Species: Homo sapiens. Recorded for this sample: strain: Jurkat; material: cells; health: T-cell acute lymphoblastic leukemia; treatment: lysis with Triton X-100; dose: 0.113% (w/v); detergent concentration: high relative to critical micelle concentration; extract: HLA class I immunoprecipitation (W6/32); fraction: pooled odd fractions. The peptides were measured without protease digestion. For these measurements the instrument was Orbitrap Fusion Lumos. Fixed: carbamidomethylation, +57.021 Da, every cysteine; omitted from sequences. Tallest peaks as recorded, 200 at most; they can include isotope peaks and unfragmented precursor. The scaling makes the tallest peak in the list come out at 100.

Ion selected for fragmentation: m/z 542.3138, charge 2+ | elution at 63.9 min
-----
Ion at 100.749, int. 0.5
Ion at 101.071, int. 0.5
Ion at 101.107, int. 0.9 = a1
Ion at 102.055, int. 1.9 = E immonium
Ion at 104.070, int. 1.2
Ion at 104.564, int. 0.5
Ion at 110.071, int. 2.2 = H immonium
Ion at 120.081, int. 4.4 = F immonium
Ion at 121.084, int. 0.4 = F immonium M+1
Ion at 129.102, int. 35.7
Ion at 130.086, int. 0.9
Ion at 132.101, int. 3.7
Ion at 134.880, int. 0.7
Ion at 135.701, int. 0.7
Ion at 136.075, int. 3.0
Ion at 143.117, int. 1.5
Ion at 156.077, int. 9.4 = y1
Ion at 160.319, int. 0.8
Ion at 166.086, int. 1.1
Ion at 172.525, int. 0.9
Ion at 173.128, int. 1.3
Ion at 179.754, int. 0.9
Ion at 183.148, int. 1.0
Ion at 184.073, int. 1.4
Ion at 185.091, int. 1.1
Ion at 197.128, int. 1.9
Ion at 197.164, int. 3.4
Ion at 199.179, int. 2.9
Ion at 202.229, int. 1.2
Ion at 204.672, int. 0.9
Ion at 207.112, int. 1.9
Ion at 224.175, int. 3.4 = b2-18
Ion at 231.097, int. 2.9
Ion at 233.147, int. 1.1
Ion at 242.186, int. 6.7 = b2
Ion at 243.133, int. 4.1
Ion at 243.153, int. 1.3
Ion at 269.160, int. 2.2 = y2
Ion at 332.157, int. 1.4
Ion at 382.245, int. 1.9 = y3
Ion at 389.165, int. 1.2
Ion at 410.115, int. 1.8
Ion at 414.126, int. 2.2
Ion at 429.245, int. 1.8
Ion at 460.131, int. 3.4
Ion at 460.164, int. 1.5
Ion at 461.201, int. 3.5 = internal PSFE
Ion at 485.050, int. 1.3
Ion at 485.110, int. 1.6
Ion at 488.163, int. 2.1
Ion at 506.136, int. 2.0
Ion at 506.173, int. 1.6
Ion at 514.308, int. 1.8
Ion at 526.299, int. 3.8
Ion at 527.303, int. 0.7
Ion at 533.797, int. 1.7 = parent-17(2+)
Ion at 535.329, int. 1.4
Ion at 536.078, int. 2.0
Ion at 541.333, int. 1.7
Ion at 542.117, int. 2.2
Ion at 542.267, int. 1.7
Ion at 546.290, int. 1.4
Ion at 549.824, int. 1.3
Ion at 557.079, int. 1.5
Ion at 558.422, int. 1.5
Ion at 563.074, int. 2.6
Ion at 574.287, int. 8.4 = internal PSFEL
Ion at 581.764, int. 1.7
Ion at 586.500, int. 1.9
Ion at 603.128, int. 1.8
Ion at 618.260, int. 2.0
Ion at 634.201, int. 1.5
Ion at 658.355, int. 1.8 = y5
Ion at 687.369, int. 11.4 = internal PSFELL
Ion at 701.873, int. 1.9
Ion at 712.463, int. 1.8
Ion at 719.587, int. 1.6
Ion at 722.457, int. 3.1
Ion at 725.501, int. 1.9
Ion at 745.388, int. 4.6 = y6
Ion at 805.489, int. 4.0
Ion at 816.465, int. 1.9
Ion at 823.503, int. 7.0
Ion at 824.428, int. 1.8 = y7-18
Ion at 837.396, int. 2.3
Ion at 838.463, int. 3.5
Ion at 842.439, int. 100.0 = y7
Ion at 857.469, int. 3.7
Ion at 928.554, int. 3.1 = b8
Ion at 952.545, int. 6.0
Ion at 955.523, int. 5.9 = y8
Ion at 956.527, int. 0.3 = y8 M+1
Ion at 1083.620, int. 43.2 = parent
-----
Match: KLPSFELLH
Estimated probability: 99%
Other possibilities: none
Monoisotopic mass: 1082.6124 Da | Matched intensity: 56% | Protein: DNA damage-binding protein 1 (DDB1, Q16531) | Protein's organism: Homo sapiens | Stretches of unproven order: F5-E6